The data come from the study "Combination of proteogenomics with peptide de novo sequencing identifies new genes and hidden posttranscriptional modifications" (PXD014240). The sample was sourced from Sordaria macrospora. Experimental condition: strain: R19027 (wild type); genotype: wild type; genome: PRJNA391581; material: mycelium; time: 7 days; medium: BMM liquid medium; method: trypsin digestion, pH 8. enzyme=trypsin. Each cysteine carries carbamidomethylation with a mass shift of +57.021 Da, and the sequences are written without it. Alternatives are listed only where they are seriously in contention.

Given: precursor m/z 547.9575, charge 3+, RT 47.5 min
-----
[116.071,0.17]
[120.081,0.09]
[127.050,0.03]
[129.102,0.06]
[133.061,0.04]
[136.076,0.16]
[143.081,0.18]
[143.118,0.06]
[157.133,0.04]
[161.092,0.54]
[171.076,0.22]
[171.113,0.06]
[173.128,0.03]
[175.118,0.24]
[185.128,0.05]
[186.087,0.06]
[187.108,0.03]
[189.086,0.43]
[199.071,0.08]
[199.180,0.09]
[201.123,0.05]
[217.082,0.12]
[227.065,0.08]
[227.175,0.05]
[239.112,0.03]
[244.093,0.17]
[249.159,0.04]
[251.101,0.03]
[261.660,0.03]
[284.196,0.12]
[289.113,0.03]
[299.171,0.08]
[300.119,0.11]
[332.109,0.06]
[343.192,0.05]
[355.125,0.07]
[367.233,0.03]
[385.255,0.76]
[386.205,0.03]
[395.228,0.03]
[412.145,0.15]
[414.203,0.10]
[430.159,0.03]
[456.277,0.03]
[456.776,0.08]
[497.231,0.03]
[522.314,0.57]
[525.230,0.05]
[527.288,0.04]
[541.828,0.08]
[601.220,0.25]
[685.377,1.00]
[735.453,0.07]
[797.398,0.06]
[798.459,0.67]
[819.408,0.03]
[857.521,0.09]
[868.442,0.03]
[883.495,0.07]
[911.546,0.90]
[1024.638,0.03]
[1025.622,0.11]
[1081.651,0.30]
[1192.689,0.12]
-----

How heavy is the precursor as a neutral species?
The calculation (m/z − 1.00728) × 3 returns 1640.851 Da.

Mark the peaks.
{"685.377": "y5", "911.546": "y7", "385.255": "y3", "798.459": "y6", "522.314": "y4", "161.092": "a2", "189.086": "b2", "1081.651": "y9", "175.118": "y1", "171.076": "b2-H2O", "244.093": "internal DQ", "136.076": "Imm-Y", "217.082": "internal SE", "1192.689": "y10-NH3", "284.196": "internal GIL", "300.119": "b3-H2O", "199.180": "internal IL-CO", "199.071": "internal SE-H2O", "299.171": "internal QGI", "143.118": "internal GI-CO", "332.109": "internal SED", "171.113": "internal GI", "186.087": "internal QG", "227.175": "internal IL", "343.192": "y5++", "1024.638": "y8", "430.159": "internal EDQG", "261.660": "y4++", "456.277": "y7++"}

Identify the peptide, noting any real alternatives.
TSEDQGILIYHPLR
Confidence in the match: firm, 99%

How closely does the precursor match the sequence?
With a calculated m/z of 547.9580, the error comes to -0.9 ppm.

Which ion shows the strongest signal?
Ion y5 is the peak at m/z 685.377: the last 5 residues (YHPLR), charge 1+.

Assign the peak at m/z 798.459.
The ion y6 gives the peak at m/z 798.459; it corresponds to the last 6 residues (IYHPLR), charge 1+.